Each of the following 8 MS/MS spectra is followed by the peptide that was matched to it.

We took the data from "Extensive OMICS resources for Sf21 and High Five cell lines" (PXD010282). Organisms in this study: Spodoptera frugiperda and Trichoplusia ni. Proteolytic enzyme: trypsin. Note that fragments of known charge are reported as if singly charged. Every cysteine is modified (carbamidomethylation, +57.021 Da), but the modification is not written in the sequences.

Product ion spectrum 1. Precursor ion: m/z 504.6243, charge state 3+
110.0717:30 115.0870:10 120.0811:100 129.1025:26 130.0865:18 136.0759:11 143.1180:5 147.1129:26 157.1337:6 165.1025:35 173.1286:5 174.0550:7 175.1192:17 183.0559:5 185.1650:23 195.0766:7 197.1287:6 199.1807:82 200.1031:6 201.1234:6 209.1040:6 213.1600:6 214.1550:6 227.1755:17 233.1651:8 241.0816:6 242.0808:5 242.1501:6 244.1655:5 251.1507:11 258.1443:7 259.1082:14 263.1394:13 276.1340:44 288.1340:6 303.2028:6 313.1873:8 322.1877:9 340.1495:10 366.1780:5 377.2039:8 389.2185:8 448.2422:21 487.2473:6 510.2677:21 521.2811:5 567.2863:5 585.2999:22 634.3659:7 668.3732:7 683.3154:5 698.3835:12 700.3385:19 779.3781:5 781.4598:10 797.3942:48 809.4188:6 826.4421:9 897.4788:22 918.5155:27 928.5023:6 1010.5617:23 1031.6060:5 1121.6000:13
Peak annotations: {"y1 +K": 147.1129, "y3 +TE": 377.2039, "y4 +A": 448.2422, "y5 +H": 585.2999, "y6 +I": 698.3835, "y7 +Q": 826.4421, "y8 +A": 897.4788, "y9 +L": 1010.5617, "b2 +LI": 227.1755, "y1-H2O": 129.1025, "y1-NH3": 130.0865, "y2-H2O": 258.1443, "y5-H2O": 567.2863, "y7-NH3": 809.4188, "y10-NH3": 1121.6000, "a2": 199.1807, "internal AQ": 200.1031, "internal HA": 209.1040, "internal QL-CO": 214.1550, "internal QL": 242.1501, "internal IH": 251.1507, "internal FQ": 276.1340, "internal QLA": 313.1873, "internal IHA": 322.1877, "internal IFQ": 389.2185, "imm. H": 110.0717, "imm. F": 120.0811}
Candidate peptides:
* LIFQLAQIHATEK, probability 0.99

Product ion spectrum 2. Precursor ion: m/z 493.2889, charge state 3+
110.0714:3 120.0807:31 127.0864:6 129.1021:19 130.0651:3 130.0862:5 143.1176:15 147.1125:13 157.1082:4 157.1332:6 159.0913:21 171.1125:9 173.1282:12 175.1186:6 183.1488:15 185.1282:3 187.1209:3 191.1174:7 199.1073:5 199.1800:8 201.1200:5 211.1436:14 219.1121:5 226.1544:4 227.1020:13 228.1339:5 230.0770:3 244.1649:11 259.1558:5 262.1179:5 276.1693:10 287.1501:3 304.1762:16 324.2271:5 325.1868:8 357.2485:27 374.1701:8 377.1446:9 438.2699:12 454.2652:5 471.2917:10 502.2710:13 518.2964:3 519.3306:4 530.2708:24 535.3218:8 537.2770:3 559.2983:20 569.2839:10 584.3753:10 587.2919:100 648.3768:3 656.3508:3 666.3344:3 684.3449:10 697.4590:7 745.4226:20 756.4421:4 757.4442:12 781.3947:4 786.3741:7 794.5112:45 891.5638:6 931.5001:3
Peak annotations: {"y1 +K": 147.1125, "y3 +PI": 357.2485, "y4 +N": 471.2917, "y5 +L": 584.3753, "y6 +L": 697.4590, "y7 +P": 794.5112, "y8 +P": 891.5638, "b2 +RF": 304.1762, "b3²⁺ +P": 201.1200, "b4 +E": 530.2708, "b5 +G": 587.2919, "b6 +P": 684.3449, "b7 +P": 781.3947, "y1-H2O": 129.1021, "y1-NH3": 130.0862, "y4-NH3": 454.2652, "b2-NH3": 287.1501, "b5-H2O": 569.2839, "b6-H2O": 666.3344, "a5": 559.2983, "a6": 656.3508, "internal PL-CO": 183.1488, "internal PE-CO": 199.1073, "internal PL": 211.1436, "internal PE": 227.1020, "internal LN": 228.1339, "internal PLL": 324.2271, "internal LNP": 325.1868, "internal FPE": 374.1701, "internal PLLN": 438.2699, "internal PPLLN": 535.3218, "imm. F": 120.0807}
Candidate peptides:
* RFPEGPPLLNPIK, probability 0.98

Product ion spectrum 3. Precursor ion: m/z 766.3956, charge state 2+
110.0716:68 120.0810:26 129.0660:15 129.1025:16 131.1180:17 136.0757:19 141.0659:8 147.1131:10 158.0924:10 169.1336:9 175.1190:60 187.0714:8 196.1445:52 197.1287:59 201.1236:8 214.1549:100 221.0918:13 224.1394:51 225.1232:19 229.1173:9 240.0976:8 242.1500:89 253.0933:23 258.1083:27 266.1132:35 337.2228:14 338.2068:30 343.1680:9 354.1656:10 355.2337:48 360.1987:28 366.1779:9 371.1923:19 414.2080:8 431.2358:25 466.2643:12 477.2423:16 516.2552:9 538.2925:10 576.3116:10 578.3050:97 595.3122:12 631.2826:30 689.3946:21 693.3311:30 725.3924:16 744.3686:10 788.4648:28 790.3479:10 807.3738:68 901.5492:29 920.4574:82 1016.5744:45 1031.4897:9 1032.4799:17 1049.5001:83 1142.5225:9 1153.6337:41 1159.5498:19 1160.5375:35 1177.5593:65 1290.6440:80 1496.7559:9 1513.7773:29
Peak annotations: {"y1 +R": 175.1190, "y3 +GQ": 360.1987, "y4 +A": 431.2358, "y5 +F": 578.3050, "y6 +D": 693.3311, "y7 +N": 807.3738, "y8 +L": 920.4574, "y9 +E": 1049.5001, "y10 +Q": 1177.5593, "y11 +L": 1290.6440, "b2 +QL": 242.1500, "b3 +L": 355.2337, "y1-NH3": 158.0924, "y4-NH3": 414.2080, "y7-NH3": 790.3479, "y9-H2O": 1031.4897, "y9-NH3": 1032.4799, "y10-H2O": 1159.5498, "y10-NH3": 1160.5375, "b2-H2O": 224.1394, "b2-NH3": 225.1232, "b3-H2O": 337.2228, "b3-NH3": 338.2068, "b4-NH3": 466.2643, "b5-NH3": 595.3122, "a2": 214.1549, "internal AG": 129.0660, "internal QE-H2O": 240.0976, "internal QE": 258.1083, "internal LQE": 371.1923, "imm. F": 120.0810}
Candidate peptides:
* QLLQELNDFAGQR, probability 0.99

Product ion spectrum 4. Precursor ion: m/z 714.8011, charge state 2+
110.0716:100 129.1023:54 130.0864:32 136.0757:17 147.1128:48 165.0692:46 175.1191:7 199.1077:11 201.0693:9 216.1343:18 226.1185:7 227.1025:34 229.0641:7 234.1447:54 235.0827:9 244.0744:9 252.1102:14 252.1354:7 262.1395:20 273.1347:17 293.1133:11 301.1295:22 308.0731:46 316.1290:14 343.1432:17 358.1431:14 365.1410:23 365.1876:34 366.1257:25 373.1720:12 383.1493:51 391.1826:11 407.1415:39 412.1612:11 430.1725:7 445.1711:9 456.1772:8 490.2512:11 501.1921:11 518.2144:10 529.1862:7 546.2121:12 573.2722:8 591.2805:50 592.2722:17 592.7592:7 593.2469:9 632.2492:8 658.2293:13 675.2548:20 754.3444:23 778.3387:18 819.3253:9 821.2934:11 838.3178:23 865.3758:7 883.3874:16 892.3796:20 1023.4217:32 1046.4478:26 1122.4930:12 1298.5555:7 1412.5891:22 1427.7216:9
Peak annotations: {"y1 +K": 147.1128, "y2 +S": 234.1447, "y3 +M": 365.1876, "y5 +PE": 591.2805, "y6 +Y": 754.3444, "y7 +E": 883.3874, "y8 +Y": 1046.4478, "b3 +MNH": 383.1493, "b4 +Y": 546.2121, "b5 +E": 675.2548, "b6 +Y": 838.3178, "y1-H2O": 129.1023, "y1-NH3": 130.0864, "y2-H2O": 216.1343, "y5-H2O": 573.2722, "y7-H2O": 865.3758, "b2-NH3": 229.0641, "b3-H2O": 365.1410, "b3-NH3": 366.1257, "b4-NH3": 529.1862, "b5-NH3": 658.2293, "b6-NH3": 821.2934, "a4": 518.2144, "internal PE-CO": 199.1077, "internal PE": 227.1025, "internal NH": 252.1102, "internal HY-CO": 273.1347, "internal YE": 293.1133, "internal HY": 301.1295, "internal PEM": 358.1431, "internal HYE-H2O": 412.1612, "internal HYE": 430.1725, "internal YEY": 456.1772, "imm. H": 110.0716, "imm. Y": 136.0757}
Candidate peptides:
* MNHYEYPEMSK, probability 0.99

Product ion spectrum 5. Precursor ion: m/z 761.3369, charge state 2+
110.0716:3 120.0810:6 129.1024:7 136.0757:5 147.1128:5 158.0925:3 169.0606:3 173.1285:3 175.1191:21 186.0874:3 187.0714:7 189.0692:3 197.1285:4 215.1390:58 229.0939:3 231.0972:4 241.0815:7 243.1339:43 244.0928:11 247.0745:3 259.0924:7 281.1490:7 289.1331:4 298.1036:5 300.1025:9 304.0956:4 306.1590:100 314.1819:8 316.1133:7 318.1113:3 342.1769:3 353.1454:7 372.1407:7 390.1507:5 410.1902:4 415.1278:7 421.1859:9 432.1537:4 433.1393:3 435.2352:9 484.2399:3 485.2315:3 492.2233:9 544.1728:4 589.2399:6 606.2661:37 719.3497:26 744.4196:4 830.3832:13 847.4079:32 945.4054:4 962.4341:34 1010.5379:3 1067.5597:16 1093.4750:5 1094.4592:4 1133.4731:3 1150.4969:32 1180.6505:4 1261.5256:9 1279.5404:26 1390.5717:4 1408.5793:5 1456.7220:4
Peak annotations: {"y1 +R": 175.1191, "y2 +M": 306.1590, "y3 +D": 421.1859, "y4 +A": 492.2233, "y5 +N": 606.2661, "y6 +I": 719.3497, "y7 +Q": 847.4079, "y8 +D": 962.4341, "y9 +M": 1093.4750, "y10 +G": 1150.4969, "y11 +E": 1279.5404, "y12 +E": 1408.5793, "b2 +IE": 243.1339, "y1-NH3": 158.0925, "y2-NH3": 289.1331, "y5-NH3": 589.2399, "y7-NH3": 830.3832, "y8-NH3": 945.4054, "y10-NH3": 1133.4731, "y11-H2O": 1261.5256, "y12-H2O": 1390.5717, "a2": 215.1390, "internal EG-H2O": 169.0606, "internal NA": 186.0874, "internal EG": 187.0714, "internal GM": 189.0692, "internal EE-CO": 231.0972, "internal EE-H2O": 241.0815, "internal DQ": 244.0928, "internal MD": 247.0745, "internal EE": 259.0924, "internal EEG-H2O": 298.1036, "internal EGM-H2O": 300.1025, "internal GMD": 304.0956, "internal EEG": 316.1133, "internal EGM": 318.1113, "internal GMDQ": 432.1537, "internal EGMD": 433.1393}
Candidate peptides:
* IEEGMDQINADMR, probability 0.99

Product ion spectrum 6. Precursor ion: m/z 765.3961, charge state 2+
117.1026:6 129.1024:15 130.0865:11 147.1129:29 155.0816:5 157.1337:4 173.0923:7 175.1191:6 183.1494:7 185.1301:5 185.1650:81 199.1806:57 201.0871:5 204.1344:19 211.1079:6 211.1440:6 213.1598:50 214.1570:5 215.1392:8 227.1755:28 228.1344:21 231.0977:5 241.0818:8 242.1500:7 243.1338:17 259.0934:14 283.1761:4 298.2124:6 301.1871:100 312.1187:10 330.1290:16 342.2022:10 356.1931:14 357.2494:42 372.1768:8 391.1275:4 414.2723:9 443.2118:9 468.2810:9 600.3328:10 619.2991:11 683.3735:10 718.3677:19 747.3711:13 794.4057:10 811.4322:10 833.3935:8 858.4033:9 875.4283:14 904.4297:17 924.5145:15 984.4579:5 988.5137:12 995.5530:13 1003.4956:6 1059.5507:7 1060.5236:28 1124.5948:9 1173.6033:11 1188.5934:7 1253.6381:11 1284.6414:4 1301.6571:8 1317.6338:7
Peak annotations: {"y1 +K": 147.1129, "y3 +PL": 357.2494, "y5 +NE": 600.3328, "y6 +M(+15.99)": 747.3711, "y7 +Q": 875.4283, "y8 +L": 988.5137, "y9 +A": 1059.5507, "y10 +E": 1188.5934, "y11 +E": 1317.6338, "b2 +VL": 213.1598, "b3 +E": 342.2022, "y1-H2O": 129.1024, "y1-NH3": 130.0865, "y4-H2O": 468.2810, "y6-CH4SO": 683.3735, "y7-CH4SO": 811.4322, "y7-NH3": 858.4033, "y8-CH4SO": 924.5145, "y9-CH4SO": 995.5530, "y10-CH4SO": 1124.5948, "y11-CH4SO": 1253.6381, "a2": 185.1650, "internal EEA-H2O": 312.1187, "internal EEA": 330.1290, "internal LEE": 372.1768, "internal M(+15.99)NE": 391.1275, "internal LEEA": 443.2118}
Candidate peptides:
* VLEEALQM(+15.99)NEPLK, probability 0.99

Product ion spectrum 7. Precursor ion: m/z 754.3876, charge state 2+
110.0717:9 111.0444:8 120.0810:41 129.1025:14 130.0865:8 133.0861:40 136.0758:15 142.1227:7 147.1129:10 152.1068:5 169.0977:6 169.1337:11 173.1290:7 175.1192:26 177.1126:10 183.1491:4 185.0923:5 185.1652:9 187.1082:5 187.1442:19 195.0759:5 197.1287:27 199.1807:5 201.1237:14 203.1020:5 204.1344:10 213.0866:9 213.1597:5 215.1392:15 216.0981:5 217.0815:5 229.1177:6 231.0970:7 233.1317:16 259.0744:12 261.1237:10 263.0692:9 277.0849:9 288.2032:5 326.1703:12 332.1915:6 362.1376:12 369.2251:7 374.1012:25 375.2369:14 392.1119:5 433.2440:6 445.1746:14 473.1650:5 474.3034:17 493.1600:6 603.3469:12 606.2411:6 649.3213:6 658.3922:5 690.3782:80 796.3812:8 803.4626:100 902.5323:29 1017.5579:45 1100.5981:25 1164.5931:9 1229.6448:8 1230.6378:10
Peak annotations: {"y1 +R": 175.1192, "y2 +L": 288.2032, "y3 +S": 375.2369, "y4 +V": 474.3034, "y5 +E": 603.3469, "y6 +S": 690.3782, "y7 +I": 803.4626, "y8 +V": 902.5323, "y9 +D": 1017.5579, "y10 +M(+15.99)": 1164.5931, "b2 +LT": 215.1392, "b5 +EM(+15.99)D": 606.2411, "y10-CH4SO": 1100.5981, "y11-CH4SO": 1229.6448, "b2-H2O": 197.1287, "b3-H2O": 326.1703, "a2": 187.1442, "internal VS-H2O": 169.0977, "internal IS-CO": 173.1290, "internal VI-CO": 185.1652, "internal VS": 187.1082, "internal IS": 201.1237, "internal TE-CO": 203.1020, "internal TE-H2O": 213.0866, "internal VI": 213.1597, "internal SE": 217.0815, "internal EV": 229.1177, "internal TE": 231.0970, "internal EM(+15.99)-H2O": 259.0744, "internal M(+15.99)D": 263.0692, "internal EM(+15.99)": 277.0849, "internal M(+15.99)DV": 362.1376, "internal EM(+15.99)D-H2O": 374.1012, "internal EM(+15.99)D": 392.1119, "internal TEM(+15.99)D": 493.1600, "y11-CH4SO M+1": 1230.6378}
Candidate peptides:
* LTEM(+15.99)DVISEVSLR, probability 0.99

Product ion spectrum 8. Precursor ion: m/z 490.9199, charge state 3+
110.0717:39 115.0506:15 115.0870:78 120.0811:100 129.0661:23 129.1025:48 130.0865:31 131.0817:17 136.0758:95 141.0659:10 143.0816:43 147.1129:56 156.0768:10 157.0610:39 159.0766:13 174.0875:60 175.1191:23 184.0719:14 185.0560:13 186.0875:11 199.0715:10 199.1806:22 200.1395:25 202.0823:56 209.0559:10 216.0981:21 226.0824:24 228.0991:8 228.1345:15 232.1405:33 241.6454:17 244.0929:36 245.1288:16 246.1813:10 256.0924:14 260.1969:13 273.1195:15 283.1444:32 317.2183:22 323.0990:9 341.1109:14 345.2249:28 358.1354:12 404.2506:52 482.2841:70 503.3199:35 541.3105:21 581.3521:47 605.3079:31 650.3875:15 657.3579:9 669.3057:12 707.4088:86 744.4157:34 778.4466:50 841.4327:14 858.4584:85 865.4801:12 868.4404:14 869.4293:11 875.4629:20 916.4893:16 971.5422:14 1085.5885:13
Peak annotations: {"y1 +R": 175.1191, "y2 +G": 232.1405, "y3 +I": 345.2249, "y4 +H": 482.2841, "y4²⁺": 241.6454, "y5 +V": 581.3521, "y6 +Y": 744.4157, "y7 +N": 858.4584, "y8 +I": 971.5422, "y9 +N": 1085.5885, "b2 +AA": 143.0816, "y7-NH3": 841.4327, "a2": 115.0870, "internal NEN": 358.1354, "imm. H": 110.0717, "imm. Y": 136.0758}
Candidate peptides:
* AANENINYVHIGR, probability 0.99